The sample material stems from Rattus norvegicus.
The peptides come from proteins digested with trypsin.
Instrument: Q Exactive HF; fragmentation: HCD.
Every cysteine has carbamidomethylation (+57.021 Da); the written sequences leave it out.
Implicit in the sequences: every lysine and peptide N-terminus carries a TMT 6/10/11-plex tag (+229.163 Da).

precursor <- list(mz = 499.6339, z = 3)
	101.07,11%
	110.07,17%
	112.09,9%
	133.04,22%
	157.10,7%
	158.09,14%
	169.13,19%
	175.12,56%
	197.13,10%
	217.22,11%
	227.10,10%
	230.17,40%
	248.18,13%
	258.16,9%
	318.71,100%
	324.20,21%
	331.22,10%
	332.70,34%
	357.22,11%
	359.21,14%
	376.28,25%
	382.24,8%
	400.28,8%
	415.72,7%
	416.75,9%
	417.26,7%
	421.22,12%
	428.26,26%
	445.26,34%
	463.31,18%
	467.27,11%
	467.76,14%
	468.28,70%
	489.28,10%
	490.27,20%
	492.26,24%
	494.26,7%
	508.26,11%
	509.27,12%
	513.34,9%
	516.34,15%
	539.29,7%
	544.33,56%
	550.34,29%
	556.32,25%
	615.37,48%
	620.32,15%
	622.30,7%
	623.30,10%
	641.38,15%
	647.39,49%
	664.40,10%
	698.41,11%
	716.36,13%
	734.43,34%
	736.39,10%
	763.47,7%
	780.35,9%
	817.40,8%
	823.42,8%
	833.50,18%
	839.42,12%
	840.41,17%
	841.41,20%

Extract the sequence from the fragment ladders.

For the precursor at m/z 499.6339 in charge state 3+, the neutral mass is 1495.880 Da.

The y ions, taken from the C-terminus, build up from water plus a proton (19.018):
y1 376.28: +357.26 = K(+229.16)
y2 463.31: +87.03 = S
y3 550.34: +87.03 = S
y4 647.39: +97.05 = P
y5 734.43: +87.04 = S
y6 833.50: +99.07 = V
Last y ion to whole peptide (MH+): 663.39 = an unresolved gap

For the b series, read from the N-terminus and start from a proton (1.007):
b1 331.22: +330.21 = T with the terminal +229.16
b2 468.28: +137.06 = H
b4 664.40: +196.12 = tentatively P + V, order unknown
b5 763.47: +99.07 = V

Reading, N- to C-terminus: TH<gap 196.12>VSPSSK (unresolved stretches are given as masses).

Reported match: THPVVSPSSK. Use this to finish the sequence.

The gap of 196.12 is PV, calculated 196.121.
Total: 1495.876 Da calculated, 1495.880 Da from the precursor.

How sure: near certain
Peak labels: 110.07 [Imm-H]; 230.17 [whole tag]; 324.20 [y4^2+]; 331.22 [b1]; 332.70 [b4^2+]; 376.28 [y1]; 382.24 [b5^2+]; 416.75 [b6-H2O^2+]; 463.31 [y2]; 468.28 [b2]; 550.34 [y3]; 647.39 [y4]; 664.40 [b4]; 734.43 [y5]; 763.47 [b5]; 833.50 [y6]